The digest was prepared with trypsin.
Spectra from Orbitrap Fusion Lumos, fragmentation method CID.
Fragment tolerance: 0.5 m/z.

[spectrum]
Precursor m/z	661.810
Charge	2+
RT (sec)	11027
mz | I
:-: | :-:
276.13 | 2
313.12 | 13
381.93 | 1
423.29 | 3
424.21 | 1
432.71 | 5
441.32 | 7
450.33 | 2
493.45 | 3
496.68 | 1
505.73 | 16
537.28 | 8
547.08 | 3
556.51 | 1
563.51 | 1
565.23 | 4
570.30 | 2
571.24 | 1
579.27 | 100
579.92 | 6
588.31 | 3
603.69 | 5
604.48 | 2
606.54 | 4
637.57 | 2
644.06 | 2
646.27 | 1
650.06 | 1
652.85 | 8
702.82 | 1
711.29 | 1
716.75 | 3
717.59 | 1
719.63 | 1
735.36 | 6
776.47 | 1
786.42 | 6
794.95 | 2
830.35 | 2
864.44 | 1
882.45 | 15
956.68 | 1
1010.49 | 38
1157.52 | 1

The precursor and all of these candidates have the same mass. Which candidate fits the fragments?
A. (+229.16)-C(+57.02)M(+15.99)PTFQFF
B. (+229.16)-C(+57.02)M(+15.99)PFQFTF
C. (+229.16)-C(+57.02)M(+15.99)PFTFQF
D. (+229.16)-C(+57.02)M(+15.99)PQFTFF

Best fit: A

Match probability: 99%
Marked peaks: 313.12 is y2 | 423.29 is y3-H2O | 441.32 is y3 | 537.28 is b2 | 570.30 is y4-H2O | 588.31 is y4 | 652.85 is precursor-H2O++ | 735.36 is b4 | 786.42 is y6 | 864.44 is b5-H2O | 882.45 is b5 | 1010.49 is b6 | 1157.52 is b7